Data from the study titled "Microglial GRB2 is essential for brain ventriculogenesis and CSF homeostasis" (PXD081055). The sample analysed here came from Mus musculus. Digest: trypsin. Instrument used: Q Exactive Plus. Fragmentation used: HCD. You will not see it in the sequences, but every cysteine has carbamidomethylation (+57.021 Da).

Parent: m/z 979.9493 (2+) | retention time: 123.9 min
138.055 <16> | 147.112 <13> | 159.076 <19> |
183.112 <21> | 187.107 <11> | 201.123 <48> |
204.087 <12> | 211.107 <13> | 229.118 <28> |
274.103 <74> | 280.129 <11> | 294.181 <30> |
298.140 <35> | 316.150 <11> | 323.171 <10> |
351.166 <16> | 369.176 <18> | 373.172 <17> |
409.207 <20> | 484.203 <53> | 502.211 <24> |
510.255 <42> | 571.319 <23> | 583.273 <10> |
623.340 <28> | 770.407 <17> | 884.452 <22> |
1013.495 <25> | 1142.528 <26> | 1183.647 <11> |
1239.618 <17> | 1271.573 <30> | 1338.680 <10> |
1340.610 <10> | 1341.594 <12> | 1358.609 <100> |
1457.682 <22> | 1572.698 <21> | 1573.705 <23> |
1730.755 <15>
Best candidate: EVSADVSEEENFLTDFK
Certainty: secure
Not ruled out: none found
Mods: none
Formula: C85H127N19O34
Monoisotopic mass: 1957.8793 Da
Precursor mass error: +2.4 ppm
Intensity explained: 85%
From protein: Receptor-type tyrosine-protein phosphatase zeta (Ptprz1, B9EKR1)
Location: 570-586
Neutral mass: 1957.884 Da
Residues whose order the peaks leave open: E1-V2
Explained peaks: y(1) (147.112), int(SA) (159.076), int(VS) (187.107), a(2) (201.123), b(2)-H2O (211.107), b(2) (229.118), int(SAD) (274.103), y(2) (294.181), b(3)-H2O (298.140), b(3) (316.150), b(4)-H2O (369.176), int(VSAD) (373.172), y(3) (409.207), b(5)-H2O (484.203), b(5) (502.211), y(4) (510.255), b(6)-H2O (583.273), y(5) (623.340), y(6) (770.407), y(7) (884.452), y(8) (1013.495), y(9) (1142.528), y(10) (1271.573), y(11)-H2O (1340.610), y(11)-NH3 (1341.594), y(11) (1358.609), y(12) (1457.682), y(13) (1572.698), y(13) 13C (1573.705), y(15) (1730.755)